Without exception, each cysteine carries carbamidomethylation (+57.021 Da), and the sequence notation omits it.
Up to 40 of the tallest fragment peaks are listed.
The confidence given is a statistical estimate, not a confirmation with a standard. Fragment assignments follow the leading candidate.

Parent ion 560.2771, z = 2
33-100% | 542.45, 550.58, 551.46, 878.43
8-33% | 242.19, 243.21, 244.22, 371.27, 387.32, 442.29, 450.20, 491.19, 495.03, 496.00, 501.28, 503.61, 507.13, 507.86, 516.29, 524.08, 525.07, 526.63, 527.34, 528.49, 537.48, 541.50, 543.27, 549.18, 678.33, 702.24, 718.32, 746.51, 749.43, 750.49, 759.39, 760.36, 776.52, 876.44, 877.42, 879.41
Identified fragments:
y3 450.20
y5 678.33
y6 749.43
y7 878.43
b2 242.19
b3 371.27
b4 442.29
a5 527.34
y6 isotope 750.49
y7 isotope 879.41
Best candidate: IQEALDM[Oxidation]QR - 0.99
Precursor error: +0.6 ppm; Intensity explained: 28%; Backbone bonds with an ion: 4 of 8; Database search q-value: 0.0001

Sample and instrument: The biological material was derived from Magallana gigas. Digestion of the proteins employed trypsin. MS2 resolution: low (0.5 m/z tolerance).